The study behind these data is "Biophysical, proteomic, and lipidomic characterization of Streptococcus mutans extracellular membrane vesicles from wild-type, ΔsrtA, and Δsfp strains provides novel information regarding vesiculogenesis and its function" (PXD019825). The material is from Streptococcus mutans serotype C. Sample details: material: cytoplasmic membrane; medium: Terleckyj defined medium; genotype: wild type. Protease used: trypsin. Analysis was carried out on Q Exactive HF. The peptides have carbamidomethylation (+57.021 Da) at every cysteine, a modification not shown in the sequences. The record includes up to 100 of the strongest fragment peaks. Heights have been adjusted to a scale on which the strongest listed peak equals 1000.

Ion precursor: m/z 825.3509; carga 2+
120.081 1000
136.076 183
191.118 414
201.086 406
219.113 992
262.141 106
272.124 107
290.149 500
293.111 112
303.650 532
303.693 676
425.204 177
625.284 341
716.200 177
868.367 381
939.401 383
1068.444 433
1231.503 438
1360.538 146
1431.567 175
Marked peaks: 120.081 is imm F, 219.113 is b2+, 290.149 is b3+, 1231.503 is y10+, 1068.444 is y9+, 191.118 is a2+, 201.086 is AE internal, 939.401 is y8+, 868.367 is y7+, 625.284 is y5+, 136.076 is imm Y, 425.204 is y3+, 1431.567 is y12+, 1360.538 is y11+, 293.111 is EY internal, 272.124 is AAE internal, 262.141 is y2+
Sequence: FAAEYEANEAEYDK
Conf.: high
Modified residues: none | Mass error: -1.2 ppm | Share of listed intensity explained: 82% | Bonds covered: 9 of 13 | Protein match: Fructose-bisphosphate aldolase (fba, Q9ZES7) | Precursor neutral mass: 1648.687 Da | Order taken from the database: F1-A2, N8-E9, A10-E11, D13-K14